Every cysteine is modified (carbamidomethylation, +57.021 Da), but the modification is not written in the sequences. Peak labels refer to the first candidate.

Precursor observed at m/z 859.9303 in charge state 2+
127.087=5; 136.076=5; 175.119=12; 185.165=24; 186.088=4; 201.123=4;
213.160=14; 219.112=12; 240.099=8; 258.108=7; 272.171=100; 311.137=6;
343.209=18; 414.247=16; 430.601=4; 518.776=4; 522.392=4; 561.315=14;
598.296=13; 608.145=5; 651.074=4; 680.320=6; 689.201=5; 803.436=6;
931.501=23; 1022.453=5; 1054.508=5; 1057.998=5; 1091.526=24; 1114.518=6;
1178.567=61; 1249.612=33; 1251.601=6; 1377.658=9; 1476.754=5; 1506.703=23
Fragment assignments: 175.119 = y1 +R; 272.171 = y2 +P; 343.209 = y3 +A; 414.247 = y4 +A; 561.315 = y5 +F; 803.436 = y7 +EL; 931.501 = y8 +Q; 1091.526 = y9 +C; 1178.567 = y10 +S; 1249.612 = y11 +A; 1377.658 = y12 +Q; 1506.703 = y13 +E; 213.160 = b2 +IV; 185.165 = a2; 219.112 = internal FA; 240.099 = internal EQ-H2O; 258.108 = internal EQ
Proposed sequence: IVEQASCQELFAAPR
Match confidence: 0.99
Close rivals: none in contention
PTMs: only the fixed ones; Chemical formula: C74H119N21O24S; Calculated mass: 1717.8458 Da; Bonds covered: 12 of 14; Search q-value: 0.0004; Observed mass: 1717.846 Da; Order not shown by the fragments: I1-V2, E9-L10

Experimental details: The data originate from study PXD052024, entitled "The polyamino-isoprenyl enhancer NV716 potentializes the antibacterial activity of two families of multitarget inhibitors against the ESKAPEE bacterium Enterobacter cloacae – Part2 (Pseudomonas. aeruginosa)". The sample was taken from Pseudomonas aeruginosa BWHPSA046. Conditions of this sample: strain: PAO1; material: total cell lysate; extract: streptavidin enrichment of desthiobiotin-clicked proteins. The proteins had been digested by trypsin. Instrument | Q Exactive Plus. Processing: isotope clusters collapsed and converted to charge 1; other peaks left as measured.